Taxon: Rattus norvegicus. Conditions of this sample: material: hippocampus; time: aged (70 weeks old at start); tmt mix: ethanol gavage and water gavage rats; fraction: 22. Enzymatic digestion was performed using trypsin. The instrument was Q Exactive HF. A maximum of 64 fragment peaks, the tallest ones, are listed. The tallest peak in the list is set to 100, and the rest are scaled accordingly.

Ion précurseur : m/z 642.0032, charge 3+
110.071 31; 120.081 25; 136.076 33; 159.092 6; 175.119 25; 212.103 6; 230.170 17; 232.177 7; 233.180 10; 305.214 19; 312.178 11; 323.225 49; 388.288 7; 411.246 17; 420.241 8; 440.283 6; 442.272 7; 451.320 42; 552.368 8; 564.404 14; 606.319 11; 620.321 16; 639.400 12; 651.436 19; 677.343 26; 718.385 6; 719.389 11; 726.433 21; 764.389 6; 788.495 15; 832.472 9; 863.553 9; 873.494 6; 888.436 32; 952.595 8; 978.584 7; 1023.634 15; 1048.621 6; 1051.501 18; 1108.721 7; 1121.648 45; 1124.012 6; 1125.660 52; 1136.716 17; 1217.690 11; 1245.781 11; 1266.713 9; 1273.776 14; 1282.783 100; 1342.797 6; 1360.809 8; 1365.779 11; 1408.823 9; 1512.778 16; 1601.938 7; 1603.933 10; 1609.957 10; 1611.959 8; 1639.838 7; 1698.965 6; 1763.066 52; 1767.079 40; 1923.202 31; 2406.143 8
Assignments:
  451.320 y1+ +K[TMTpro]
  552.368 y2+ +T
  639.400 y3+ +S
  726.433 y4+ +S
  873.494 y5+ +F
  620.321 b3+ +[TMTpro]-EGE
  677.343 b4+ +G
  888.436 b6+ +PN
  1051.501 b7+ +Y
  120.081 Imm-F
  136.076 Imm-Y
  305.214 intact tag
Proposed sequence: [TMTpro]-EGEGPNYFSSTK[TMTpro]
Confidence: very strong
Mods: a TMTpro tag on the N-terminus and a TMTpro tag on K12; Molecular formula: C73[13C]14H132N16[15N]4O28; Theoretical neutral mass: 1922.9871 Da; Mass error: +0.3 ppm; Order not fixed by the main ion series: E1-E3, P5-N6